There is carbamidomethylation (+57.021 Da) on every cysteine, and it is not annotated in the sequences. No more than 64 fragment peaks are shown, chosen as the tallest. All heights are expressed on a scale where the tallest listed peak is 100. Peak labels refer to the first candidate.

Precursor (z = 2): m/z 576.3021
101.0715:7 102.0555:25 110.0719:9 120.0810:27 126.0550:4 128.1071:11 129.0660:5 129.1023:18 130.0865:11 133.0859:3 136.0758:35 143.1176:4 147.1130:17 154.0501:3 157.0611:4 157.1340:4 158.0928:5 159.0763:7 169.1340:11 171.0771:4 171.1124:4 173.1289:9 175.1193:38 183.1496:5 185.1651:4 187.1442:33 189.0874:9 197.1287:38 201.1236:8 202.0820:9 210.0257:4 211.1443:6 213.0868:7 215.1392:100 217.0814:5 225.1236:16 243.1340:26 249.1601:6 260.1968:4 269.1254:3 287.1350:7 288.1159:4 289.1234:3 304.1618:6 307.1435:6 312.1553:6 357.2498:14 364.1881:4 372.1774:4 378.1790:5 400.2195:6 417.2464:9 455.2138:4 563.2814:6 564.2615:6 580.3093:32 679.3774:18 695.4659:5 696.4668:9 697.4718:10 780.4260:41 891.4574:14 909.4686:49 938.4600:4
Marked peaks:
* 102.06 = a1
* 136.08 = Imm-Y
* 158.09 = y1-NH3
* 173.13 = int(TV-CO)
* 175.12 = y1
* 201.12 = int(TV)
* 215.14 = a2
* 225.12 = b2-H2O
* 243.13 = b2
* 287.14 = y2-NH3
* 304.16 = y2
* 364.19 = int(TVY)
* 372.18 = b3
* 400.22 = y3-NH3
* 417.25 = y3
* 455.21 = b4-H2O
* 563.28 = y4-NH3
* 580.31 = y4
* 679.38 = y5
* 780.43 = y6
* 891.46 = y7-H2O
* 909.47 = y7
Best candidate: (ac)-SLETVYLER
P(correct): 99%
Elemental formula: C51H82N12O18; Precursor mass error: +2.3 ppm; Backbone bonds with an ion: 7 of 8; Protein match: Protein phosphatase 1 regulatory subunit 7 (PPP1R7, Q15435); Protein positions: 322-330; Precursor neutral mass: 1150.590 Da; Residues the ladder does not order: S1-L2

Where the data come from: The specimen is from Homo sapiens. Experimental condition: material: ejaculated spermatozoa. The proteins had been digested by trypsin. Frag. method: HCD.